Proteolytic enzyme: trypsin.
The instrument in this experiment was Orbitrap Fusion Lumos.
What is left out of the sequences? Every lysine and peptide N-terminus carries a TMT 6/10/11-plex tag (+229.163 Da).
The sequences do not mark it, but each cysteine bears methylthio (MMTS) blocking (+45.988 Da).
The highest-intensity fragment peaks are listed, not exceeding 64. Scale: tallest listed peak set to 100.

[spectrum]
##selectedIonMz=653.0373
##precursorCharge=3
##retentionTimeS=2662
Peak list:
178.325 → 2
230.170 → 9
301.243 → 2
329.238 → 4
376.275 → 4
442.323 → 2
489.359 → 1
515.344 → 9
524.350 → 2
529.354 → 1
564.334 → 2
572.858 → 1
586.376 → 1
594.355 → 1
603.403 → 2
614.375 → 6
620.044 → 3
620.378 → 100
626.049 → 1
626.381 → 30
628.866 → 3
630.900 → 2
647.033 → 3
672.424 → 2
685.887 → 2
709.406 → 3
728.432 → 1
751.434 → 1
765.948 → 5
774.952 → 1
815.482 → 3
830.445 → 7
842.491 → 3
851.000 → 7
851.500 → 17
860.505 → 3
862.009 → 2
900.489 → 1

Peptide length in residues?
A total of 11 residues.

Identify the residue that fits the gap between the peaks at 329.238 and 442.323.
Observed 113.085, residue mass 113.084, matched to leucine or isoleucine (L/I).

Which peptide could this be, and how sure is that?
VLSGEDKS(ph)NIK
Match probability: 0.99

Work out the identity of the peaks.
230.170 (whole tag); 301.243 (a1); 329.238 (b1); 376.275 (y1); 442.323 (b2); 489.359 (y2); 515.344 (y5-H3PO4^2); 529.354 (b3); 564.334 (y5^2); 572.858 (y6-H3PO4^2); 586.376 (b4); 594.355 (b7^2); 603.403 (y3); 620.378 (p-H3PO4^3); 628.866 (b8-H3PO4^2); 647.033 (p-H2O^3); 672.424 (y4-H3PO4); 685.887 (b9-H3PO4^2); 709.406 (y9-H3PO4^2); 765.948 (y10-H3PO4^2); 830.445 (b6)

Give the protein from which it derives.
Hemoglobin subunit alpha (Hba, P01942), residues 2 to 12 (other genes whose proteins hold it: 7).